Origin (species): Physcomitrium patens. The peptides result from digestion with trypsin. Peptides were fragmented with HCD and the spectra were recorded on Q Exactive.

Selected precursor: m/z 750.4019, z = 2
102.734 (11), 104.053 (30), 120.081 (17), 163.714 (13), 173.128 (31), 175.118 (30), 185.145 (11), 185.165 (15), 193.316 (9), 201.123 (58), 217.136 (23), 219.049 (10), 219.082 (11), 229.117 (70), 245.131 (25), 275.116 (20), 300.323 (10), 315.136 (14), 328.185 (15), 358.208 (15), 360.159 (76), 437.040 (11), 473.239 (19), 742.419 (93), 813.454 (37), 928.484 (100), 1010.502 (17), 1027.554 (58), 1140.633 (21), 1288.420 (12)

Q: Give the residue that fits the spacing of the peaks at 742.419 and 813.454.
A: The residue matching the gap of 71.035 is alanine (A), residue mass 71.037.

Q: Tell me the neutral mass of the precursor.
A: Subtract 1.00728 from the m/z and multiply the result by 2: 1498.789 Da.

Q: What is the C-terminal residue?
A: Arginine, written R.

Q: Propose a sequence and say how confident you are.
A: DLMLVDAPVSGGVAR
Estimated probability: 99%

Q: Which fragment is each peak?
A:
| m/z | ion |
|---|---|
| 104.053 | Imm-M |
| 175.118 | y1 |
| 201.123 | a2 |
| 217.136 | internal-LM-CO |
| 229.117 | b2 |
| 245.131 | internal-LM |
| 328.185 | internal-LVD |
| 360.159 | b3 |
| 473.239 | b4 |
| 742.419 | y8 |
| 813.454 | y9 |
| 928.484 | y10 |
| 1027.554 | y11 |
| 1140.633 | y12 |

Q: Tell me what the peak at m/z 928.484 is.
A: The peak at m/z 928.484 is the ion y10, which here means the last 10 residues (DAPVSGGVAR), charge 1+.